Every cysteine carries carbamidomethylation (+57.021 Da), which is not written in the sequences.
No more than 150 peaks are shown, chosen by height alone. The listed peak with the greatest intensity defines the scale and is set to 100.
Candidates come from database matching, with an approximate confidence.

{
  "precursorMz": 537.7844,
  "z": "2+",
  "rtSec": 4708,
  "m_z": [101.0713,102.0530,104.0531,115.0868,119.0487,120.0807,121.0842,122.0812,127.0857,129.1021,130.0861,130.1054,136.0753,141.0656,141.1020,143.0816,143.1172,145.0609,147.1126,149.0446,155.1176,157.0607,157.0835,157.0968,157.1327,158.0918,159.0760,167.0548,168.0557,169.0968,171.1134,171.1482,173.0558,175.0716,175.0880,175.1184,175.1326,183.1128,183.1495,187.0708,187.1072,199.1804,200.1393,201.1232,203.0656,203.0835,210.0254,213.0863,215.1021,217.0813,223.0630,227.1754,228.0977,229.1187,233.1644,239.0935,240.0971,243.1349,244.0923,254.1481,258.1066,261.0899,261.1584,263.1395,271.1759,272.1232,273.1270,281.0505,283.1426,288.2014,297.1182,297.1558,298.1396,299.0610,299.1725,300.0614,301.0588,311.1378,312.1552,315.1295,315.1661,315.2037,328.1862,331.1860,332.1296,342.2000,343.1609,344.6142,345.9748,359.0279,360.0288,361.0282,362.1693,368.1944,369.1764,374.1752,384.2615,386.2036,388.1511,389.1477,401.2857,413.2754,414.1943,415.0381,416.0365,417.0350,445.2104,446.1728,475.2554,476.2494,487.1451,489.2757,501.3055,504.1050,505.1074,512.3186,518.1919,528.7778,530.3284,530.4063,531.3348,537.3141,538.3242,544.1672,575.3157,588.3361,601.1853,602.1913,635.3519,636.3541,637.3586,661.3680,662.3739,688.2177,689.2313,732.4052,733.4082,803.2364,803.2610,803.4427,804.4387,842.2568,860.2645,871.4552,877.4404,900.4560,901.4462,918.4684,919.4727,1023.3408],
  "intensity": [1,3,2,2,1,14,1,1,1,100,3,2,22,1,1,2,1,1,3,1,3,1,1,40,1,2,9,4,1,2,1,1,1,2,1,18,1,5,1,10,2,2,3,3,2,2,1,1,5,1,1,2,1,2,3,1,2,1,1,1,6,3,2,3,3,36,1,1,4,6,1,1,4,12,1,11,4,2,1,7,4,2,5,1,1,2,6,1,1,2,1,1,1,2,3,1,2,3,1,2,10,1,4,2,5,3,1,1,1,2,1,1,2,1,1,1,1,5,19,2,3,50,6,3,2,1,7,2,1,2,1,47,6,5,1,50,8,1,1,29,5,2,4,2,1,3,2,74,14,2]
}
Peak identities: 175.12 y1; 288.20 y2; 401.29 y3; 530.33 y4; 661.37 y5; 331.19 y5²⁺; 732.41 y6; 803.44 y7; 918.47 y8; 157.10 b2; 272.12 b3; 343.16 b4; 414.19 b5; 158.09 y1-NH3; 271.18 y2-NH3; 384.26 y3-NH3; 512.32 y4-H2O; 901.45 y8-NH3; 129.10 a2; 315.17 a4; 386.20 a5; 528.78 precursor-H2O²⁺; 115.09 AA-CO internal; 143.08 AA internal; 159.08 DA-CO internal; 175.09 AM-CO internal; 187.07 DA internal; 187.11 VD-CO internal; 199.18 LL-CO internal; 203.08 AM internal; 215.10 VD internal; 227.18 LL internal; 243.13 EL internal; 258.11 DAA internal; 261.09 ME internal; 374.18 MEL internal; 389.15 DAAM internal; 445.21 AMEL internal; 104.05 imm. M; 130.11 a2 M+1; 273.13 b3 M+1; 531.33 y4 M+1; 662.37 y5 M+1; 733.41 y6 M+1; 919.47 y8 M+1
Proposed peptide: GVDAAMELLR
ID confidence: 0.99
Monoisotopic mass: 1073.5539 Da; Mass error: +0.3 ppm; Bonds covered: 8 of 9; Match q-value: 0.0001; Protein: Ubiquitin carboxyl-terminal hydrolase (AXG93_2381s1230, A0A176VP45); Residues: 2-11; Species: Marchantia polymorpha

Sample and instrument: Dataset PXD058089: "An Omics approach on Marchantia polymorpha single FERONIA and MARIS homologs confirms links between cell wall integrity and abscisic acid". The material is from Marchantia polymorpha. Recorded for this sample: run type: fraction series; material: thallus with rhizoids; pooled conditions: Tak-1, Tak-2, Mpfer-1, Mpmri-1; extract: strong cation exchange fractionation; fraction: SCX fraction 6. Digestion was done with trypsin. MS instrument: Q Exactive Plus | fragmentation: HCD.